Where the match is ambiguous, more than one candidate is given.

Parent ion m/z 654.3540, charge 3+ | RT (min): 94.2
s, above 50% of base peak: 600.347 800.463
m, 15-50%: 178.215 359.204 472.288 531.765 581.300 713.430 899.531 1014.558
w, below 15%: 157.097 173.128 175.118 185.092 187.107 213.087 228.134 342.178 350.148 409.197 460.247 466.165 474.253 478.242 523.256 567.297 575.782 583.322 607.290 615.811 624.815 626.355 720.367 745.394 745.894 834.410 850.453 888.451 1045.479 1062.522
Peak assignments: 175.118 = y1+ | 359.204 = y3+ | 472.288 = y4+ | 600.347 = y5+ | 713.430 = y6+ | 800.463 = y7+ | 899.531 = y8+ | 1014.558 = y9+ | 213.087 = b2+ | 350.148 = b3+ | 478.242 = b4+ | 720.367 = b6+ | 834.410 = b7+ | 474.253 = b8++ | 1062.522 = b9+ | 531.765 = b9++ | 581.300 = b10++ | 624.815 = b11++ | 850.453 = b15++ | 342.178 = y3-NH3+ | 228.134 = y4-NH3++ | 583.322 = y5-NH3+ | 409.197 = b7-NH3++ | 523.256 = b9-NH3++ | 615.811 = b11-H2O++ | 185.092 = a2+ | 187.107 = internal VS
Possible peptides:
  PDHKELNLDVSIQLPSR (low)
  PDHKELNLDVSLQLPSR (low)
The sequence fits with Ile and with Leu.

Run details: Organism of origin: Macaca mulatta. Digested with trypsin. Fragmentation: HCD; instrument: Orbitrap Fusion Lumos.